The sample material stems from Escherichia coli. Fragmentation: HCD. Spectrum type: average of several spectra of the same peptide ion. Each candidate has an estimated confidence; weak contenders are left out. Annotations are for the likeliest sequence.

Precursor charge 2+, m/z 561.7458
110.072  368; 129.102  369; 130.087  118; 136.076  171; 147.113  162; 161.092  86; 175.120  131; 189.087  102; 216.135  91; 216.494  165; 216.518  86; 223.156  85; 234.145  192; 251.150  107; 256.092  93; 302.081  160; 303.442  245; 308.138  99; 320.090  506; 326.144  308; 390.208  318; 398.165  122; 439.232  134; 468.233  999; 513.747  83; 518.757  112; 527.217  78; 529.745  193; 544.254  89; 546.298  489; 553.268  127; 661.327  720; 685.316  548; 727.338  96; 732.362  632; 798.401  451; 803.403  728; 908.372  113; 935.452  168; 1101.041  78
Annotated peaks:
175.120 y1 +R
390.208 y3 +SQ
546.298 y5 +GV
661.327 y6 +D
732.362 y7 +A
803.403 y8 +A
320.090 b3 +DGM(+15.99)
256.092 b3-CH4SO
302.081 b3-H2O
398.165 b5-CH4SO
529.745 precursor-CH4SO^2+
Peptide: DGM(+15.99)AADGVSQR
Assignment confidence: secure
Other candidates: none in contention
Formula: C42H71N15O19S